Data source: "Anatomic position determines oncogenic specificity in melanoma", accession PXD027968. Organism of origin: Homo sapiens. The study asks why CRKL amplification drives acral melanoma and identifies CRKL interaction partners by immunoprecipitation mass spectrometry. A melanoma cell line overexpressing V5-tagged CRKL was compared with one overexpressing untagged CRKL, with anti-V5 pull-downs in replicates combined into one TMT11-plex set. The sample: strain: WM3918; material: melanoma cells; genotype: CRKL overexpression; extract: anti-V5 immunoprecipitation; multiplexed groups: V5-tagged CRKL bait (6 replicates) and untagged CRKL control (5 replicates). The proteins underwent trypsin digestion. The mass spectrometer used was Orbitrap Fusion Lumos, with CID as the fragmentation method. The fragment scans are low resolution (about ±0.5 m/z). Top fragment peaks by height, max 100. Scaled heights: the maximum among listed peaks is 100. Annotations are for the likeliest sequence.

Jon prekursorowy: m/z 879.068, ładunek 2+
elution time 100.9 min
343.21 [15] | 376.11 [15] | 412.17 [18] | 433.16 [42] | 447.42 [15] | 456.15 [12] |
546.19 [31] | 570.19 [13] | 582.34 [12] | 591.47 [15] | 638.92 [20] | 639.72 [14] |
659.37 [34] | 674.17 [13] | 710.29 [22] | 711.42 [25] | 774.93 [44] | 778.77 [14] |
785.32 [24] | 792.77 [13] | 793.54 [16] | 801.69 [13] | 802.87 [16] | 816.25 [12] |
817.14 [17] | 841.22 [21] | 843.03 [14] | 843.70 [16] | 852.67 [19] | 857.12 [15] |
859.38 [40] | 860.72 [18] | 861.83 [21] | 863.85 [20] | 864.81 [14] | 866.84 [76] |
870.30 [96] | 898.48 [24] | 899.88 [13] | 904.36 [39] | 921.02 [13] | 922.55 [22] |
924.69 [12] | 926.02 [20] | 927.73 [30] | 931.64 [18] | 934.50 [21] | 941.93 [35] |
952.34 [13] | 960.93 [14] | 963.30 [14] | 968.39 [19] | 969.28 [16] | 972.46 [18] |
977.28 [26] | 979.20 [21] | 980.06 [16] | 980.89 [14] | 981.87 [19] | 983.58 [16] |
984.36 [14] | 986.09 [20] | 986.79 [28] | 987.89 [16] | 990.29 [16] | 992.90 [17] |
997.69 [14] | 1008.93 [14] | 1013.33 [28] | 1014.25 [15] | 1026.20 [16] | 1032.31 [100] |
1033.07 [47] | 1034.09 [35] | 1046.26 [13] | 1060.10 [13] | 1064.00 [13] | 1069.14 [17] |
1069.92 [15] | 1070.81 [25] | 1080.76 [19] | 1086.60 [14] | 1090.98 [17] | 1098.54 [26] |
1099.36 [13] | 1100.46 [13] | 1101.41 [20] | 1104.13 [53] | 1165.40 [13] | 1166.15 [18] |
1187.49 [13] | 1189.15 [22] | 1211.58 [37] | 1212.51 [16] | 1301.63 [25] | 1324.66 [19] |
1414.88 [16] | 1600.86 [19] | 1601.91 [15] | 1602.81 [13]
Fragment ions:
- y1 +K(tmt), 376.11
- y2 +G, 433.16
- y3 +I, 546.19
- y4 +L, 659.37
- y6 +SL, 859.38
- y7 +I, 972.46
- y9 +SQ, 1187.49
- y10 +N, 1301.63
- y11 +I, 1414.88
- b1 +(tmt)-L, 343.21
- b2 +I, 456.15
- b3 +N, 570.19
- b5 +SQ, 785.32
- b6 +I, 898.48
- b8 +SL, 1098.54
- b9 +L, 1211.58
- b10 +I, 1324.66
- b7-17, 968.39
- precursor-18^2+, 870.30
- b8 13C, 1099.36
- b9 13C, 1212.51
Peptide: (tmt)-LINSQISLLIGK(tmt) 0.99
Modified residues: a TMT 6/10/11-plex tag on the N-terminus and a TMT 6/10/11-plex tag on K12
Matched intensity: 25%
Neutral mass: 1756.121 Da
Stretches of unproven order: S4-Q5, S7-L8